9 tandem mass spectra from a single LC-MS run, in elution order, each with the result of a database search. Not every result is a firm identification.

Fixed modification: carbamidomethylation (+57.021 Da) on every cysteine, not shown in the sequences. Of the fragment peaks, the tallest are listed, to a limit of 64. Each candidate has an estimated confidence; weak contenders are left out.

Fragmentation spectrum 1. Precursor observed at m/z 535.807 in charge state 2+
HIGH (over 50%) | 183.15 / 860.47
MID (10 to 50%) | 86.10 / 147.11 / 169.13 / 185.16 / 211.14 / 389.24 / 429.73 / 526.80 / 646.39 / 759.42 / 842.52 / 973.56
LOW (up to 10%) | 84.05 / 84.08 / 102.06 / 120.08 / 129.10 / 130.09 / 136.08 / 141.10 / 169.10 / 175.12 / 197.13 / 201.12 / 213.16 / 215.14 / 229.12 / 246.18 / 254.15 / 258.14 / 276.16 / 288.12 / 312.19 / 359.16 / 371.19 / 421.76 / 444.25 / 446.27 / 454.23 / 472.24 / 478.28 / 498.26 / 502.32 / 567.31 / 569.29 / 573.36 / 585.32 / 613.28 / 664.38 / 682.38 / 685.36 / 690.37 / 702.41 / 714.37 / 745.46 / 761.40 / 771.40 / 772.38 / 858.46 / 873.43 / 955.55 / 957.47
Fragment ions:
a2 183.15
y8 860.47
imm(L/I) 86.10
b2 211.14
y1 147.11
y7 759.42
precursor-H2O^2+ 526.80
y9 973.56
y3 389.24
LT-H2O internal 197.13
y1-H2O 129.10
y2 276.16
y2-H2O 258.14
b3 312.19
y1-NH3 130.09
y5 573.36
imm(K-NH3) 84.08
y4 502.32
TGEA internal 359.16
LT internal 215.14
imm(E) 102.06
b6 569.29
b5 498.26
b7 682.38
y9-H2O^2+ 478.28
GEAL internal 371.19
TGE internal 288.12
y6 702.41
y9-H2O 955.55
imm(E-H2O) 84.05
Suggested sequence: PLTGEALLEK, strong
Calculated monoisotopic mass: 1069.6019 Da | Measured neutral mass: 1069.599 Da

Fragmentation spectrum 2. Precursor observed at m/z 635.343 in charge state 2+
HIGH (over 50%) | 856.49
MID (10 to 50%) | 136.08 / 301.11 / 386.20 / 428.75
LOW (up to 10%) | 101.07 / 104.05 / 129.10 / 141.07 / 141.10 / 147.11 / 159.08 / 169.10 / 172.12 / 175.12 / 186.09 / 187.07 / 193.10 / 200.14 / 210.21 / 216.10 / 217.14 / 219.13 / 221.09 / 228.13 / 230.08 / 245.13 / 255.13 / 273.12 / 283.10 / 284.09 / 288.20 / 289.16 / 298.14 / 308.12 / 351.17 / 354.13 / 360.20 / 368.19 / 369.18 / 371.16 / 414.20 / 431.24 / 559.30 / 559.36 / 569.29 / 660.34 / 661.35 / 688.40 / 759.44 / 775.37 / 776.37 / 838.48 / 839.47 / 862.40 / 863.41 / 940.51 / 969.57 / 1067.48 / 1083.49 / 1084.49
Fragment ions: no assignments
Suggested sequence: unknown
Measured neutral mass: 1268.671 Da

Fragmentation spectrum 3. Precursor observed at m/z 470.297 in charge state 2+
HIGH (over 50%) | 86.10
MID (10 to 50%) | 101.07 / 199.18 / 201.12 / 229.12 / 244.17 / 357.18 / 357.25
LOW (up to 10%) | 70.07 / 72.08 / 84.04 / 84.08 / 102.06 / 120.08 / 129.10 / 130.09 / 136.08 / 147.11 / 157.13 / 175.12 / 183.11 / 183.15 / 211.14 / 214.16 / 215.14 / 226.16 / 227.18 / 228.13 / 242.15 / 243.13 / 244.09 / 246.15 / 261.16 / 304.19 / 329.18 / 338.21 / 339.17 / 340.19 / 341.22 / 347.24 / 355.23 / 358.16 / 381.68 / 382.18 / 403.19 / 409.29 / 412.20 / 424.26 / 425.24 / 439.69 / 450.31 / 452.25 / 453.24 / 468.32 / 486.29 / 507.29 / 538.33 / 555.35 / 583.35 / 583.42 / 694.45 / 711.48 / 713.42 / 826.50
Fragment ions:
imm(L/I) 86.10
y2 244.17
b2 229.12
a2 201.12
LL-CO internal 199.18
b3 357.18
y3 357.25
imm(Q) 101.07
LL internal 227.18
y1 147.11
imm(P) 70.07
y5 583.42
QLL internal 355.23
y7 826.50
y1-H2O 129.10
y2-H2O 226.16
DQ internal 244.09
b5 583.35
y6 711.48
y6-NH3 694.45
imm(K-NH3) 84.08
QL internal 242.15
imm(Q-NH3) 84.04
QLLL internal 468.32
b4-NH3 453.24
y1-NH3 130.09
LP-CO internal 183.15
b3-H2O 339.17
LP internal 211.14
a5 555.35
a3 329.18
b4-H2O 452.25
QL-CO internal 214.16
Suggested sequence: LDQLLLPK, strong
Calculated monoisotopic mass: 938.5801 Da | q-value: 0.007 | Protein: Slr6049 protein (slr6049, Q6YRV5) | Measured neutral mass: 938.579 Da

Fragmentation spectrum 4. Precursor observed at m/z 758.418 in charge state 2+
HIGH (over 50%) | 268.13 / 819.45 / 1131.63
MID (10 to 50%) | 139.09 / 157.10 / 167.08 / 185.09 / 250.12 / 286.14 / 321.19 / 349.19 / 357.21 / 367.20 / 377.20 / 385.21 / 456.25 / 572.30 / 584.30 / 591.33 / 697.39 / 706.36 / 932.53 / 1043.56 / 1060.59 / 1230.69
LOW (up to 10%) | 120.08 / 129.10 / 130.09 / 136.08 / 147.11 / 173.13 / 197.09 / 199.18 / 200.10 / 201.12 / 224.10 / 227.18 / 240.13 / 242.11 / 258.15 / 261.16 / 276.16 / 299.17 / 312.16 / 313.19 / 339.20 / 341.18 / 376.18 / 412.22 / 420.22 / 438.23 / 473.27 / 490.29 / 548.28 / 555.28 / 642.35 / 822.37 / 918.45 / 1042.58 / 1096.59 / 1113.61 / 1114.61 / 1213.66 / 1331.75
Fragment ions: no assignments
Suggested sequence: not identified
Measured neutral mass: 1514.821 Da

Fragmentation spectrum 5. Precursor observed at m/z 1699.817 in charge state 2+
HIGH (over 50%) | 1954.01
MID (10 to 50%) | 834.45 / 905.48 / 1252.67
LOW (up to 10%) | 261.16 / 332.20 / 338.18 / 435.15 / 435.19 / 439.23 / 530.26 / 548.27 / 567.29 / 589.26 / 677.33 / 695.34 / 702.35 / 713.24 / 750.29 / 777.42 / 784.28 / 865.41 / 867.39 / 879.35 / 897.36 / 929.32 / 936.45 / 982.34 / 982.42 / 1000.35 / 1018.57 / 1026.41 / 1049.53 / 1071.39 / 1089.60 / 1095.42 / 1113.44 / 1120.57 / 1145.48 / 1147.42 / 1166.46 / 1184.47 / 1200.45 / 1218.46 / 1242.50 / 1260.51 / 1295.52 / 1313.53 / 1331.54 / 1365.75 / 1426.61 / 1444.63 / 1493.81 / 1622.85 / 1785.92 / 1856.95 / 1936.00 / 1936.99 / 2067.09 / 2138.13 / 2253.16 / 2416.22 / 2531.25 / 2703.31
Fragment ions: no assignments
Suggested sequence: unidentified
Measured neutral mass: 3397.619 Da

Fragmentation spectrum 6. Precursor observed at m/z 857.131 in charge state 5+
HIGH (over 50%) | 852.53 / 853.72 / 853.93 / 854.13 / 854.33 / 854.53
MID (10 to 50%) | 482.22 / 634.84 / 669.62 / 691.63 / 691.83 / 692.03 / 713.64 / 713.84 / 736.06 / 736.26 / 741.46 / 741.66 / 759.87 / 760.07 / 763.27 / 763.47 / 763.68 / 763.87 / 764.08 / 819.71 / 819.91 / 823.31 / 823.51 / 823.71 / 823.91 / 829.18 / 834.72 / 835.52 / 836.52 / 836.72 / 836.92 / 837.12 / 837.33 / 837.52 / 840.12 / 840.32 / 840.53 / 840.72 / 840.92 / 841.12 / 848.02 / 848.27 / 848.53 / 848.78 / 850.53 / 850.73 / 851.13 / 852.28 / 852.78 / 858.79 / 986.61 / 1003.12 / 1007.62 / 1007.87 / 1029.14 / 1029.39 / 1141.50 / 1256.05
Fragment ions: no assignments
Suggested sequence: none found
Measured neutral mass: 4280.619 Da

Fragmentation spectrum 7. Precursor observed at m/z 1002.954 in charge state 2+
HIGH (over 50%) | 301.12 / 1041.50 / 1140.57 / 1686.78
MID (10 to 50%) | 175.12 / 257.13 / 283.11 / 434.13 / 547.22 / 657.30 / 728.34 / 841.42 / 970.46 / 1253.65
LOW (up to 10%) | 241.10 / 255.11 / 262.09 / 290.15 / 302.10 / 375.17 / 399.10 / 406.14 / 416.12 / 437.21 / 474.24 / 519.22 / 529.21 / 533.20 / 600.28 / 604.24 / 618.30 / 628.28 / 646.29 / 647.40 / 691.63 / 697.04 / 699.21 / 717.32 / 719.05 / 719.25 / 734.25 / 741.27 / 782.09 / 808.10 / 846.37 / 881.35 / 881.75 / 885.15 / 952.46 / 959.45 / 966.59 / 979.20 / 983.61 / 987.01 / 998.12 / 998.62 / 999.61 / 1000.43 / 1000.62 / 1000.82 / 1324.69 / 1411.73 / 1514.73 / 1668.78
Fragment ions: no assignments
Suggested sequence: none found
Measured neutral mass: 2003.893 Da

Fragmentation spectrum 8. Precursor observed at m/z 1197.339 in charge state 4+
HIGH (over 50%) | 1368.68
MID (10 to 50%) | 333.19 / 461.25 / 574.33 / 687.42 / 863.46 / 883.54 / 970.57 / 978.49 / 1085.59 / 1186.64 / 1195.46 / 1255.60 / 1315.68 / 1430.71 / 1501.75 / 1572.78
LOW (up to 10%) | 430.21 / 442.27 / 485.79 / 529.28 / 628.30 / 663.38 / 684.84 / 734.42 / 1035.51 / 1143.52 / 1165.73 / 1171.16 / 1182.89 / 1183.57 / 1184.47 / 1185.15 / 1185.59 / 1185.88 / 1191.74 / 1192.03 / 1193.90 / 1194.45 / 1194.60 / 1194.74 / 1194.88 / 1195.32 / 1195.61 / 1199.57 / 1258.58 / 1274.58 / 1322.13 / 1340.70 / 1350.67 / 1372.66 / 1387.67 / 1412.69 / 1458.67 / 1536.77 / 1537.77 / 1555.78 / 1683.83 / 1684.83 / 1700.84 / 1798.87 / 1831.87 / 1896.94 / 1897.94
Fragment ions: no assignments
Suggested sequence: no reliable match
Measured neutral mass: 4785.327 Da

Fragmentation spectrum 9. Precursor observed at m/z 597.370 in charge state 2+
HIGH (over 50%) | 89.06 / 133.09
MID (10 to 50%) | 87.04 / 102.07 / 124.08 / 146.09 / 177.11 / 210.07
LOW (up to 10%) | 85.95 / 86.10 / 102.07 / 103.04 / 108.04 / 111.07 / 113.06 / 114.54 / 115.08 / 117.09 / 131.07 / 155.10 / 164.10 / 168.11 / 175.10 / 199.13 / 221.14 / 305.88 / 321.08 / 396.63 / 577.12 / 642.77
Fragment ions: no assignments
Suggested sequence: unknown
Measured neutral mass: 1192.725 Da

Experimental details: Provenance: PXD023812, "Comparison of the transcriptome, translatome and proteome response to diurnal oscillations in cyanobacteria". The specimen is from Synechocystis sp. PCC 6803 substr. GT-I. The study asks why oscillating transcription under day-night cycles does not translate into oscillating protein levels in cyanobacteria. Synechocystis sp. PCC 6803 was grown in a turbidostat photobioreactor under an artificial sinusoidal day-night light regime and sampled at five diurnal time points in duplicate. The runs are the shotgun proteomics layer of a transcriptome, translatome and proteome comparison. Sample conditions: strain: PCC 6803 substrain GT-I; material: cells; medium: BG-11; setting: turbidostat photobioreactor, artificial day-night light regime, 7% CO2. The protein sample was treated with trypsin for digestion. Acquisition: HCD on Q Exactive HF.